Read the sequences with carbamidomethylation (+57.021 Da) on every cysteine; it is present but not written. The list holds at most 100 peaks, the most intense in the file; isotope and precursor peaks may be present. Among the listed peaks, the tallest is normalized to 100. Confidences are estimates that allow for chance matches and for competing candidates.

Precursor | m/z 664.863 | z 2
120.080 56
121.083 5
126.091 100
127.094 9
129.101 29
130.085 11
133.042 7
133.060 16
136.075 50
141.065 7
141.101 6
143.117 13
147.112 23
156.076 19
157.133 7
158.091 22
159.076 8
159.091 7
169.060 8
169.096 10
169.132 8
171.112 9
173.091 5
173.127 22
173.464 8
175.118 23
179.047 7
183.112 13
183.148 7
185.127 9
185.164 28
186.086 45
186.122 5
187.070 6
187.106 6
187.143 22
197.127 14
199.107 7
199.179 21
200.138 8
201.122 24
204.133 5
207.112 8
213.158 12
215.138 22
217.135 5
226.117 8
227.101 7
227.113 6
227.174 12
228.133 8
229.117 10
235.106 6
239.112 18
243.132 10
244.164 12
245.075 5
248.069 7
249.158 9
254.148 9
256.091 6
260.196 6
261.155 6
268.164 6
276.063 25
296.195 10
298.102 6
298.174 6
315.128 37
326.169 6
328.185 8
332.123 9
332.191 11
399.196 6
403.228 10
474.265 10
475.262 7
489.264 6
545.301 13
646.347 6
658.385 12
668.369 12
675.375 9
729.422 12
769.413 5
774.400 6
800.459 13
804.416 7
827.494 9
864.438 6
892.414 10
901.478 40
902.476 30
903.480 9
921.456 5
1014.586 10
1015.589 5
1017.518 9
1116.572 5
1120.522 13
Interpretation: NAELTAALAAANAK
Assignment confidence: firm
Modifications: none | Calculated monoisotopic mass: 1327.7096 Da | Matched intensity: 23% | Bond coverage: 10 of 13 | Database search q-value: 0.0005 | Precursor neutral mass: 1327.711 Da | Order not fixed by the main ion series: N1-A2, L4-T5, N12-A13
Matched peaks:
129.101 y1-H2O
130.085 y1-NH3
147.112 y1
158.091 a2
169.060 b2-NH3
186.086 b2
200.138 y2-H2O
201.122 y2-NH3
298.102 b3-NH3
315.128 b3
332.191 y3
403.228 y4
474.265 y5
545.301 y6
658.385 y7
729.422 y8
800.459 y9
1014.586 y11
1015.589 y11 isotope

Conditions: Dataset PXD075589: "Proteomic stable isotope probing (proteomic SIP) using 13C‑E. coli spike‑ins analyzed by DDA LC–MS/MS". Recorded for this sample: organism: mouse gut microbiome with Escherichia coli spike-in; material: feces peptides spiked with E. coli peptides; treatment: 13C-labeled E. coli peptide spike-in; dose: 50 atom% 13C. The protease here was trypsin. Instrument used: Orbitrap Fusion. Fragmentation used: HCD.